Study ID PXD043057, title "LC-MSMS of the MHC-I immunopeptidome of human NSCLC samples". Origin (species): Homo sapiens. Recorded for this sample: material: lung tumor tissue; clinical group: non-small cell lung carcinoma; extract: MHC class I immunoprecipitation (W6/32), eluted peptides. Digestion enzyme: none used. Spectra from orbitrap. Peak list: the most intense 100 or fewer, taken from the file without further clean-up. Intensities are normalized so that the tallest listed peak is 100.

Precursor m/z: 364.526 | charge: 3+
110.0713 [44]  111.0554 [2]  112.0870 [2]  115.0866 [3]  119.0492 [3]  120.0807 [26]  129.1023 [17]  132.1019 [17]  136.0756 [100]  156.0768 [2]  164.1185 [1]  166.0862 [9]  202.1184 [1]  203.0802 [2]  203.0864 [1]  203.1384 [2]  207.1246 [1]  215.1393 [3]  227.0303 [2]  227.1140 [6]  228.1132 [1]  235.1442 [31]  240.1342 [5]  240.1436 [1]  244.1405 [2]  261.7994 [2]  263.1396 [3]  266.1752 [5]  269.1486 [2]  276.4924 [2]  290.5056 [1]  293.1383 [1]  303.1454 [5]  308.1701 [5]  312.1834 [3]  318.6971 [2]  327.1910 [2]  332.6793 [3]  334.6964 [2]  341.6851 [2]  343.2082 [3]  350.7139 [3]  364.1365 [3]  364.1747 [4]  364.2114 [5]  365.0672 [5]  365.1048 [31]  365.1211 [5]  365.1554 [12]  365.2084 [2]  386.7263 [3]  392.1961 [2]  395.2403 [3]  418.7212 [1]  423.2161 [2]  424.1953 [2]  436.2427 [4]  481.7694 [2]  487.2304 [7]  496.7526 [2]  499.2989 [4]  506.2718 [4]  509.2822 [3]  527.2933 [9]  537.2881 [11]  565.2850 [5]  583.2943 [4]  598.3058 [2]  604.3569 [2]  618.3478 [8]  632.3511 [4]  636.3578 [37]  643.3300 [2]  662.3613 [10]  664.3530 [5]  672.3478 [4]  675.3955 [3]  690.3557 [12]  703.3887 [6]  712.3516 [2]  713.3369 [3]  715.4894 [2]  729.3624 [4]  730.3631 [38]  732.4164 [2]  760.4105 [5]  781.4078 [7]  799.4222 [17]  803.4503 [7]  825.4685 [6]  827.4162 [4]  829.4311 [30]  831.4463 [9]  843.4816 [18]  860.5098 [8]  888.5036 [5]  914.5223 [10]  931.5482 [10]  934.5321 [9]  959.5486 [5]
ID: VYVSRPSHF
Posterior probability: 99%
Modifications: none | Theoretical neutral mass: 1090.5560 Da | Taxon: Homo sapiens | Measured neutral mass: 1090.556 Da | Order not shown by the fragments: P6-S7
Assignments: 166.0862 -> y1 | 303.1454 -> y2 | 487.2304 -> y4 | 643.3300 -> y5 | 730.3631 -> y6 | 829.4311 -> y7 | 496.7526 -> y8^2 | 263.1396 -> b2 | 712.3516 -> y6-H2O | 713.3369 -> y6-NH3 | 235.1442 -> a2 | 244.1405 -> internal SR | 343.2082 -> internal VSR | 506.2718 -> internal YVSR | 110.0713 -> imm. H | 112.0870 -> imm. R-NH3 | 120.0807 -> imm. F | 136.0756 -> imm. Y